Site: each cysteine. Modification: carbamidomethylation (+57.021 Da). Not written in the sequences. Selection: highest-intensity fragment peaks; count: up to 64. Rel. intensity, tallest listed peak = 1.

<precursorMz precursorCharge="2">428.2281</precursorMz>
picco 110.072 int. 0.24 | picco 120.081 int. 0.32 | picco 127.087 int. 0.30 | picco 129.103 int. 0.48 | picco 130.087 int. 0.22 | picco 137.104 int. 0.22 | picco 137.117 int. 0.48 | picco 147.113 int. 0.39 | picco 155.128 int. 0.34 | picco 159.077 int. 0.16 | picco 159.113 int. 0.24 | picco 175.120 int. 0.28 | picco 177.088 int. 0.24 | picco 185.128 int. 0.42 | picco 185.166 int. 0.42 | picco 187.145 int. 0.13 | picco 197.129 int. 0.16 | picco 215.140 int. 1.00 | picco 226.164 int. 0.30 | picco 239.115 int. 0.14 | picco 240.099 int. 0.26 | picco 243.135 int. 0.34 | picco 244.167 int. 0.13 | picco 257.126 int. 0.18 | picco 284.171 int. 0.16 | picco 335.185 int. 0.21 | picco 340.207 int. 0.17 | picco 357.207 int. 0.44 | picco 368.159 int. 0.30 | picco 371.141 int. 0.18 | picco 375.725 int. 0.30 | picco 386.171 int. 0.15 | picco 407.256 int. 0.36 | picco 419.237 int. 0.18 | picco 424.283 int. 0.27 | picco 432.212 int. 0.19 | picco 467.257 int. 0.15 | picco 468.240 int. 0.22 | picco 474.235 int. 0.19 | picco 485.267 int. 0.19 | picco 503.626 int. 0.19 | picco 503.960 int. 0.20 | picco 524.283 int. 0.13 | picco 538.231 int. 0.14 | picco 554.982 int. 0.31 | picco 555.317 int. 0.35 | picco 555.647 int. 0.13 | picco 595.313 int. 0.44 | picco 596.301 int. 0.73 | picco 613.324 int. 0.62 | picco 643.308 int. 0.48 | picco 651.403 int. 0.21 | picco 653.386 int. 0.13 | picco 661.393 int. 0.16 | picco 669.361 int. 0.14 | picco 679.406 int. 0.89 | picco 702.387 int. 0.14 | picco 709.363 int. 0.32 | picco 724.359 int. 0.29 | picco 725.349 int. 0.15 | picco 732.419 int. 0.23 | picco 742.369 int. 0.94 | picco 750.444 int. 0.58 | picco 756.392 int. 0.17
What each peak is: 137.117 = y1-H2O, 155.128 = y1, 215.140 = a2, 226.164 = y2, 243.135 = b2, 357.207 = y3, 368.159 = int EQQ-H2O, 386.171 = int EQQ, 467.257 = y4-H2O, 468.240 = y4-NH3, 485.267 = y4, 596.301 = y5-NH3, 613.324 = y5, 724.359 = y6-H2O, 742.369 = y6
Suggested sequence: LEQQMAK[Label:13C(6)15N(2)], 0.99
Monoisotopic mass: 854.4411 Da | Mass error: +0.6 ppm | Bond coverage: 6 of 6 | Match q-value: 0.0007 | Source protein: Coronin-1C (CORO1C, Q9ULV4) | Position in protein: 465-471 | Species: Homo sapiens | Residues the ladder does not order: none

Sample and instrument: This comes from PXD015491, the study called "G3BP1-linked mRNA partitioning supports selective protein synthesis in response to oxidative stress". The material is from Homo sapiens. Sample conditions: strain: PC-3; material: cells; extract: streptavidin pull-down of APEX-biotinylated proteins; silac mix: light empty-vector APEX control and heavy APEX-G3BP1. The proteins were cleaved with trypsin. The measurements used Orbitrap Fusion Lumos as the mass spectrometer and HCD for fragmentation.